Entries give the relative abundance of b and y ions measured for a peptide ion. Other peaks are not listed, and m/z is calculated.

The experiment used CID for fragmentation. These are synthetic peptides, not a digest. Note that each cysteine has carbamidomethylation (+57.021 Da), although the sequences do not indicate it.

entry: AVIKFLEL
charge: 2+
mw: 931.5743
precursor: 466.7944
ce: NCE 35
data:
  132.10: 1  # y1
  171.11: 26  # b2
  261.14: 7  # y2
  280.18: 1  # b5(2+)
  284.20: 8  # b3
  325.20: 1  # y5(2+)
  374.23: 2  # y3
  381.74: 14  # y6(2+)
  401.25: 36  # b7(2+)
  412.29: 2  # b4
  431.28: 5  # y7(2+)
  521.30: 5  # y4
  559.36: 1  # b5
  649.39: 19  # y5
  672.44: 23  # b6
  762.48: 100  # y6
  801.49: 48  # b7
  861.54: 1  # y7

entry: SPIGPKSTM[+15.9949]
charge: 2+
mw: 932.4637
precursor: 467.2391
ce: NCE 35
data:
  166.05: 11  # y1
  185.09: 13  # b2
  267.10: 3  # y2
  290.14: 10  # y5(2+)
  298.18: 20  # b3
  334.19: 2  # b7(2+)
  354.13: 2  # y3
  355.20: 23  # b4
  375.20: 20  # y7(2+)
  384.72: 2  # b8(2+)
  423.72: 33  # y8(2+)
  452.25: 1  # b5
  482.23: 2  # y4
  579.28: 51  # y5
  580.35: 14  # b6
  636.30: 100  # y6
  667.38: 2  # b7
  749.39: 29  # y7
  768.43: 17  # b8
  846.44: 1  # y8

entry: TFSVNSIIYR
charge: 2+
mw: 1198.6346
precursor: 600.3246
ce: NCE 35
data:
  175.12: 1  # y1
  249.12: 21  # b2
  326.19: 1  # y5(2+)
  336.16: 9  # b3
  338.18: 12  # y2
  383.22: 1  # y6(2+)
  435.22: 8  # b4
  451.27: 19  # y3
  476.27: 4  # y8(2+)
  549.27: 10  # b5
  549.80: 10  # y9(2+)
  564.35: 10  # y4
  636.30: 1  # b6
  651.38: 15  # y5
  749.38: 4  # b7
  765.43: 100  # y6
  862.47: 2  # b8
  864.49: 13  # y7
  951.53: 67  # y8
  1025.53: 2  # b9
  1098.59: 1  # y9

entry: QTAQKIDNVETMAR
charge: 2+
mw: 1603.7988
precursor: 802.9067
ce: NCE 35
data:
  230.11: 1  # b2
  246.16: 2  # y2
  301.15: 2  # b3
  377.20: 3  # y3
  393.21: 1  # b7(2+)
  429.21: 4  # b4
  468.22: 1  # y8(2+)
  478.24: 12  # y4
  557.30: 7  # b5
  564.29: 1  # b10(2+)
  588.81: 12  # y10(2+)
  607.29: 16  # y5
  652.84: 8  # y11(2+)
  670.39: 14  # b6
  688.35: 31  # y12(2+)
  706.36: 6  # y6
  785.42: 100  # b7
  820.40: 29  # y7
  899.46: 1  # b8
  935.43: 53  # y8
  998.53: 6  # b9
  1048.51: 37  # y9
  1127.57: 4  # b10
  1176.60: 16  # y10
  1228.62: 1  # b11
  1304.66: 4  # y11
  1375.70: 1  # y12
  1430.69: 2  # b13

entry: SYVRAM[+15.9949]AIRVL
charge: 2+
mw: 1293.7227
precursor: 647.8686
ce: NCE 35
data:
  231.17: 12  # y2
  251.10: 20  # b2
  286.20: 2  # y5(2+)
  289.16: 1  # b5(2+)
  350.17: 1  # b3
  387.27: 24  # y3
  398.19: 2  # b7(2+)
  473.29: 7  # y8(2+)
  500.36: 50  # y4
  506.27: 13  # b4
  522.82: 10  # y9(2+)
  532.79: 57  # b9(2+)
  571.39: 14  # y5
  577.31: 13  # b5
  582.32: 100  # b10(2+)
  604.35: 20  # y10(2+)
  718.43: 7  # y6
  724.34: 9  # b6
  789.47: 16  # y7
  795.38: 9  # b7
  908.47: 10  # b8
  945.57: 4  # y8
  1044.63: 7  # y9
  1064.57: 3  # b9
  1163.64: 3  # b10

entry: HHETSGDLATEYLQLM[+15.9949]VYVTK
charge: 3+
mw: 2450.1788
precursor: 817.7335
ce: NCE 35
data:
  248.16: 8  # y2
  255.65: 1  # y4(2+)
  275.13: 1  # b2
  296.63: 2  # b5(2+)
  325.14: 1  # b6(2+)
  347.23: 13  # y3
  404.17: 1  # b3
  435.24: 1  # y7(2+)
  474.71: 3  # b9(2+)
  499.27: 6  # y8(2+)
  510.29: 29  # y4
  525.24: 4  # b10(2+)
  555.82: 6  # y9(2+)
  589.76: 12  # b11(2+)
  592.25: 3  # b5
  609.36: 11  # y5
  637.35: 9  # y10(2+)
  649.27: 3  # b6
  671.29: 33  # b12(2+)
  727.83: 34  # b13(2+)
  752.39: 10  # y12(2+)
  756.40: 23  # y6
  764.30: 11  # b7
  791.86: 29  # b14(2+)
  844.45: 4  # y14(2+)
  848.40: 29  # b15(2+)
  869.48: 21  # y7
  877.38: 3  # b8
  921.92: 26  # b16(2+)
  930.48: 7  # y16(2+)
  948.42: 6  # b9
  971.45: 68  # b17(2+)
  997.54: 30  # y8
  1024.52: 3  # y18(2+)
  1049.46: 2  # b10
  1052.99: 100  # b18(2+)
  1089.04: 7  # y19(2+)
  1102.52: 73  # b19(2+)
  1110.62: 13  # y9
  1153.04: 22  # b20(2+)
  1157.57: 1  # y20(2+)
  1178.51: 6  # b11
  1273.69: 8  # y10
  1341.57: 3  # b12
  1402.73: 3  # y11
  1454.65: 1  # b13
  1503.78: 1  # y12
  1582.71: 1  # b14

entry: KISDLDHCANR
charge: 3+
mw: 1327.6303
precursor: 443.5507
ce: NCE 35
data:
  145.08: 1  # y2(2+)
  165.11: 1  # b3(2+)
  175.12: 2  # y1
  242.19: 2  # b2
  260.62: 2  # y4(2+)
  279.17: 1  # b5(2+)
  289.16: 2  # y2
  329.15: 27  # y5(2+)
  329.22: 27  # b3
  360.20: 10  # y3
  386.66: 5  # y6(2+)
  405.21: 17  # b7(2+)
  443.20: 1  # y7(2+)
  444.25: 1  # b4
  485.23: 4  # b8(2+)
  500.72: 5  # y8(2+)
  520.23: 22  # y4
  544.23: 90  # y9(2+)
  557.33: 2  # b5
  577.77: 2  # b10(2+)
  600.77: 100  # y10(2+)
  657.29: 4  # y5
  672.36: 7  # b6
  772.32: 2  # y6
  809.42: 1  # b7
  885.40: 1  # y7
  1000.43: 1  # y8
  1087.46: 1  # y9

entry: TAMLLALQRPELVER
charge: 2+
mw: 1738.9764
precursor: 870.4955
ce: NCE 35
data:
  304.13: 14  # b3
  304.16: 14  # y2
  403.23: 4  # y3
  417.22: 9  # b4
  449.76: 1  # y7(2+)
  513.79: 4  # y8(2+)
  516.31: 57  # y4
  530.30: 6  # b5
  548.32: 1  # b10(2+)
  570.33: 6  # y9(2+)
  601.34: 13  # b6
  605.85: 9  # y10(2+)
  612.84: 1  # b11(2+)
  645.36: 3  # y5
  662.39: 9  # y11(2+)
  669.38: 4  # b12(2+)
  714.42: 8  # b7
  718.92: 11  # b13(2+)
  718.93: 11  # y12(2+)
  742.41: 100  # y6
  783.44: 1  # b14(2+)
  784.45: 7  # y13(2+)
  819.97: 14  # y14(2+)
  842.48: 6  # b8
  898.51: 5  # y7
  998.58: 49  # b9
  1026.57: 5  # y8
  1095.63: 3  # b10
  1139.65: 5  # y9
  1210.69: 6  # y10
  1224.68: 71  # b11
  1323.77: 3  # y11
  1337.76: 12  # b12
  1436.83: 17  # b13
  1436.86: 17  # y12
  1565.87: 82  # b14
  1567.90: 3  # y13

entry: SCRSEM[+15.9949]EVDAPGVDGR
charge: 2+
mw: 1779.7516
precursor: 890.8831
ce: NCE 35
data:
  347.17: 1  # y3
  393.69: 1  # y8(2+)
  404.17: 2  # b3
  446.24: 1  # y4
  491.20: 1  # b4
  498.20: 2  # b8(2+)
  503.26: 5  # y5
  507.75: 1  # y10(2+)
  581.26: 2  # y11(2+)
  591.23: 1  # b10(2+)
  600.31: 8  # y6
  620.25: 7  # b5
  639.76: 1  # b11(2+)
  668.27: 1  # b12(2+)
  671.35: 100  # y7
  689.30: 1  # y13(2+)
  767.28: 5  # b6
  767.35: 5  # y14(2+)
  775.32: 7  # b14(2+)
  786.37: 3  # y8
  847.37: 6  # y15(2+)
  885.44: 1  # y9
  896.32: 2  # b7
  995.39: 3  # b8
  1014.49: 2  # y10
  1110.42: 90  # b9
  1161.52: 4  # y11
  1181.46: 8  # b10
  1278.51: 1  # b11
  1290.56: 1  # y12
  1335.53: 1  # b12
  1377.60: 2  # y13
  1434.60: 1  # b13
  1549.63: 24  # b14
  1606.65: 1  # b15